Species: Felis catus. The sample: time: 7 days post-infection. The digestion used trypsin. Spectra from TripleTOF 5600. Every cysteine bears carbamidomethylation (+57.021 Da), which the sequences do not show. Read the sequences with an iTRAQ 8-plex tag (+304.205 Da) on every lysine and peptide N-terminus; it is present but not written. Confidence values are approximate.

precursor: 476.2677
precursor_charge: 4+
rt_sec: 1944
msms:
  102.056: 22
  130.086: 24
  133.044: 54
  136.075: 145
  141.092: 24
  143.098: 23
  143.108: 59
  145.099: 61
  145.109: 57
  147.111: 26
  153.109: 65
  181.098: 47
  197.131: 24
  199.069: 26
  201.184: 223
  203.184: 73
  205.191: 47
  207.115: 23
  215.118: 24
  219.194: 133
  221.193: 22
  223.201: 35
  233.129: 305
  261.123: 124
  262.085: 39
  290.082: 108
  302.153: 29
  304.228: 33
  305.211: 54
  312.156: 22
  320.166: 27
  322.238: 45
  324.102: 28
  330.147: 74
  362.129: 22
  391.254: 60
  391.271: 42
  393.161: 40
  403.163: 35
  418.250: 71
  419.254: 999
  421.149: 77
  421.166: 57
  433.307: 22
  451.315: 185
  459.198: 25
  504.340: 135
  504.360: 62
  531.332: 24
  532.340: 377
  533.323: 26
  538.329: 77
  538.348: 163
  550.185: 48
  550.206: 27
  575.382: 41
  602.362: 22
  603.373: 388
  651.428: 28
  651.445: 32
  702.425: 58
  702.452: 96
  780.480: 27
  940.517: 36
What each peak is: 451.315 -> y1+, 538.348 -> y2+, 651.428 -> y3+, 780.480 -> y4+, 940.517 -> y5+, 419.254 -> b1+, 532.340 -> b2+, 603.373 -> b3+, 702.452 -> b4+, 433.307 -> y1-H2O+, 391.254 -> a1+, 504.340 -> a2+, 575.382 -> a3+, 233.129 -> int. PY-CO, 261.123 -> int. PY, 262.085 -> int. CE-CO, 290.082 -> int. CE, 324.102 -> int. YC, 403.163 -> int. CEL, 102.056 -> imm(E), 133.044 -> imm(C(cam)), 136.075 -> imm(Y), 305.211 -> tag ion
Interpretation: NIAVPYCELSK (very strong)
Molecular formula: C71[13C]14H140N20[15N]2O24S | Theoretical neutral mass: 1901.0542 Da | Error: -6.6 ppm | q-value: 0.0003 | From protein: Indoleamine 2,3-dioxygenase 1 (IDO1, A0ABI7ZWV3) | Protein positions: 110-120